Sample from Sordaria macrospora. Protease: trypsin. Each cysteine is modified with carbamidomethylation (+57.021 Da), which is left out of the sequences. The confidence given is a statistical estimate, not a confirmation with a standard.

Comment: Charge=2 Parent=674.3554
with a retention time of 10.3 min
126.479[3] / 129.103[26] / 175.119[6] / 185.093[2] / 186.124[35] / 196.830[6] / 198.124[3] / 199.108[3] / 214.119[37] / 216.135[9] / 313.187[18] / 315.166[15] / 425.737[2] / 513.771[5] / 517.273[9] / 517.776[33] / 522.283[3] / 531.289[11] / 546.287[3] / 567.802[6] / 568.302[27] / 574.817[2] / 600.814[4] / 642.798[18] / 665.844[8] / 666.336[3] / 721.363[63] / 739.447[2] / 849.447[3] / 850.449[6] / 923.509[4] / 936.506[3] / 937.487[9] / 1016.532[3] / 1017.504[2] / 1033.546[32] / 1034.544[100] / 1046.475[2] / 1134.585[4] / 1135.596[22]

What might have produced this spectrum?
{"NVTPSKPASSGFR": "firm, 99%"}

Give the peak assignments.
175.119 = y1 | 185.093 = int. PS | 186.124 = a2 | 198.124 = int. SK-H2O | 199.108 = int. TP | 214.119 = b2 | 216.135 = int. SK | 313.187 = int. PSK | 315.166 = b3 | 513.771 = b11++ | 517.273 = y10++ | 567.802 = y11++ | 665.844 = prec-NH3++ | 721.363 = y7 | 849.447 = y8 | 936.506 = y9 | 1016.532 = y10-NH3 | 1033.546 = y10 | 1134.585 = y11

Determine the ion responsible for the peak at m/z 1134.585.
The signal at m/z 1134.585 is annotated y11: the last 11 residues (TPSKPASSGFR), charge 1+.

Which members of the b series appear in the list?
b2, b3 and b11.

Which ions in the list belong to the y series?
y1, y7, y8, y9, y10 and y11.

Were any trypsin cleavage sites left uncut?
There are none.